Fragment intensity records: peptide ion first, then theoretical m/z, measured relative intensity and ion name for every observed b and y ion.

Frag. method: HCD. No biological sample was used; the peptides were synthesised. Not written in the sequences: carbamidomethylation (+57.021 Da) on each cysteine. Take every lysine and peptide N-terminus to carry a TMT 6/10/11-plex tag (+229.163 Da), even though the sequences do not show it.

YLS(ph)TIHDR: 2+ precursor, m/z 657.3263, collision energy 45
{641.337, 0.05} y5
{540.289, 0.07} y4
{506.318, 0.15} b2
{427.205, 0.08} y3
{393.234, 0.40} b1
{290.146, 0.11} y2
{175.119, 1.00} y1

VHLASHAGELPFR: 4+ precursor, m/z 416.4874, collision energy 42
{789.425, 0.17} y7
{737.451, 0.33} b5
{718.388, 0.20} y6
{661.367, 0.05} y5
{650.419, 0.44} b4
{579.382, 0.32} b3
{566.309, 0.01} b9++
{532.324, 0.22} y4
{501.788, 0.06} b8++
{473.277, 0.05} b7++
{466.298, 1.00} b2
{463.746, 0.02} y8++
{437.758, 0.13} b6++
{419.240, 0.78} y3
{369.229, 0.11} b5++
{334.861, 0.03} b8+++
{329.239, 0.82} b1
{325.713, 0.12} b4++
{322.187, 0.31} y2
{292.175, 0.12} b6+++
{290.194, 0.14} b3++
{233.652, 0.23} b2++
{210.124, 0.11} y3++
{175.119, 0.69} y1

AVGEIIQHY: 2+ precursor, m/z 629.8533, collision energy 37
{940.567, 0.29} b7
{812.508, 0.46} b6
{699.424, 1.00} b5
{586.340, 0.97} b4
{560.283, 0.01} y4
{539.316, 0.02} b8++
{457.297, 0.07} b3
{447.199, 0.01} y3
{400.276, 0.12} b2
{319.140, 0.37} y2
{301.207, 0.12} b1

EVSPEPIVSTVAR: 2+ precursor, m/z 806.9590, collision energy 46
{1254.705, 0.03} y12
{1155.637, 0.03} y11
{1068.605, 0.06} y10
{981.545, 0.05} b7
{971.552, 0.02} y9
{868.461, 0.05} b6
{842.509, 0.24} y8
{771.409, 0.64} b5
{745.457, 0.02} y7
{642.366, 0.03} b4
{632.373, 0.07} y6
{545.313, 0.44} b3
{533.304, 0.08} y5
{458.281, 0.33} b2
{446.272, 0.05} y4
{359.213, 1.00} b1
{345.224, 0.05} y3
{246.156, 0.09} y2
{175.119, 0.46} y1

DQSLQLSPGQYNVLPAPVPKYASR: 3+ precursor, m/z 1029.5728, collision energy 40
{1640.969, 0.02} y13
{1560.786, 0.01} b12
{1526.926, 0.04} y12
{1446.743, 0.01} b11
{1427.857, 0.14} y11
{1314.773, 0.89} y10
{1283.679, 0.06} b10
{1217.720, 0.09} y9
{1155.621, 0.06} b9
{1146.683, 0.25} y8
{1049.630, 0.03} y7
{1043.586, 0.01} y17++
{1001.547, 0.76} b7
{950.562, 0.23} y6
{914.514, 0.58} b6
{853.509, 0.02} y5
{801.430, 1.00} b5
{714.432, 0.03} y11++
{673.372, 0.45} b4
{657.890, 0.11} y10++
{609.364, 0.05} y9++
{573.845, 0.15} y8++
{560.288, 0.35} b3
{496.251, 0.04} y4
{475.785, 0.09} y6++
{473.256, 0.16} b2
{345.197, 0.18} b1
{333.188, 0.03} y3
{262.151, 0.02} y2
{175.119, 0.06} y1

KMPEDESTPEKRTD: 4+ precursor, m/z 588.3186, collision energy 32
{882.420, 0.05} y13++
{816.899, 0.28} y12++
{801.908, 0.21} b10++
{768.373, 0.04} y11++
{703.852, 0.13} y10++
{688.860, 0.21} b8++
{654.027, 0.05} b11+++
{646.338, 0.49} y9++
{638.336, 0.22} b7++
{594.820, 0.34} b6++
{587.428, 0.03} b1
{581.817, 0.28} y8++
{544.935, 0.04} y12+++
{538.301, 0.04} y7++
{530.299, 1.00} b5++
{487.777, 0.09} y6++
{472.786, 0.15} b4++
{408.264, 0.02} b3++
{374.729, 0.79} y4++
{359.738, 0.41} b2++
{294.218, 0.21} b1++
{235.092, 0.04} y2
{134.045, 0.01} y1

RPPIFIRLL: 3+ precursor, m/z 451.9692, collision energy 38
{968.629, 0.17} y8
{953.613, 0.02} b6
{871.576, 0.13} y7
{840.529, 0.05} b5
{774.524, 0.16} y6
{693.461, 0.01} b4
{661.440, 1.00} y5
{580.377, 0.01} b3
{555.361, 0.01} b7++
{514.371, 0.29} y4
{484.818, 0.10} y8++
{477.310, 0.27} b6++
{436.292, 0.05} y7++
{420.768, 0.62} b5++
{401.287, 0.18} y3
{386.271, 0.11} b1
{347.234, 0.14} b4++
{331.223, 0.01} y5++
{290.692, 0.05} b3++
{245.186, 0.06} y2
{242.166, 0.03} b2++
{193.639, 0.13} b1++
{132.102, 0.13} y1

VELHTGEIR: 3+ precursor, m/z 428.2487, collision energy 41
{712.374, 0.03} y6
{575.315, 0.21} y5
{571.365, 0.23} b3
{474.267, 0.14} y4
{458.281, 1.00} b2
{417.246, 0.02} y3
{356.690, 0.01} y6++
{354.716, 0.02} b4++
{329.239, 0.34} b1
{288.203, 0.33} y2
{175.119, 0.26} y1

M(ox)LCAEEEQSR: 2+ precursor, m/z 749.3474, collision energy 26
{1323.576, 0.30} b9
{1121.489, 0.61} y9
{1108.485, 0.78} b7
{1008.405, 0.68} y8
{979.443, 0.69} b6
{850.400, 0.70} b5
{848.374, 0.39} y7
{777.337, 0.23} y6
{721.357, 0.28} b4
{650.320, 0.35} b3
{648.295, 0.76} y5
{519.252, 1.00} y4
{490.290, 0.28} b2
{390.210, 0.95} y3
{377.206, 0.92} b1
{175.119, 0.73} y1

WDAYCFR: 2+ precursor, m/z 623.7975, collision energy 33
{1072.476, 0.12} b6
{925.408, 0.33} b5
{831.345, 0.33} y6
{765.377, 0.51} b4
{716.318, 1.00} y5
{645.281, 0.10} y4
{602.314, 0.50} b3
{531.276, 0.89} b2
{482.218, 0.05} y3
{416.250, 0.19} b1
{322.187, 0.11} y2
{175.119, 0.55} y1